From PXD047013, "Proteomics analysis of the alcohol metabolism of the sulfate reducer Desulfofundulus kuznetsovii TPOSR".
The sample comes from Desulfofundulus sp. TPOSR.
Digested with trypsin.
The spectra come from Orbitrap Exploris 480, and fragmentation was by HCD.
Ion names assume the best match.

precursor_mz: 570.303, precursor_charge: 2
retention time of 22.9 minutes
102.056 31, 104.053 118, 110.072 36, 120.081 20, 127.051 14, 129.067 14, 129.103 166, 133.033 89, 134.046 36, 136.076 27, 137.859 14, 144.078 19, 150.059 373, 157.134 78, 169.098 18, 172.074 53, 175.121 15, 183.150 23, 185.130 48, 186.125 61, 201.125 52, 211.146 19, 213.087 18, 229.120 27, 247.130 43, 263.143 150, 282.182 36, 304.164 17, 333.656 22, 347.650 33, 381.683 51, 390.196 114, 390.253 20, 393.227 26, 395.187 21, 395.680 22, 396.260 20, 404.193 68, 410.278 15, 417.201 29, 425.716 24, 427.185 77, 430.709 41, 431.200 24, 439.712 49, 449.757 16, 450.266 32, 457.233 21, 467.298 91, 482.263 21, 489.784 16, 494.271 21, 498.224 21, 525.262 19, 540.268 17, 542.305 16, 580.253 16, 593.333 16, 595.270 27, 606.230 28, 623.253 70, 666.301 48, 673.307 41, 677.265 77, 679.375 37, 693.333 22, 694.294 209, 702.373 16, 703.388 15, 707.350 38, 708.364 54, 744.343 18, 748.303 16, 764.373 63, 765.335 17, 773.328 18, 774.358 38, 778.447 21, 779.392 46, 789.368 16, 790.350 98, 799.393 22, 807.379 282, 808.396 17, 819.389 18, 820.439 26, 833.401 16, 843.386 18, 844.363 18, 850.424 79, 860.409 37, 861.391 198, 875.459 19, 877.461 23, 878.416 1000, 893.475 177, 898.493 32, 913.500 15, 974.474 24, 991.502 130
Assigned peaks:
m/z 134.046: y1
m/z 247.130: y2
m/z 673.307: y6
m/z 744.343: y7
m/z 186.125: b2
m/z 396.260: b4
m/z 467.298: b5
m/z 679.375: b7
m/z 778.447: b8
m/z 893.475: b9
m/z 229.120: y2-H2O
m/z 169.098: b2-NH3
m/z 450.266: b5-NH3
m/z 875.459: b9-H2O
Top candidate: GKPLAPDVDLD (0.85); or anything else (0.15)
Modified residues: none
Explained intensity: 11%
Backbone bonds with an ion: 7 of 10
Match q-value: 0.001
Measured neutral mass: 1138.591 Da
Peptide ends: one end was not made by the enzyme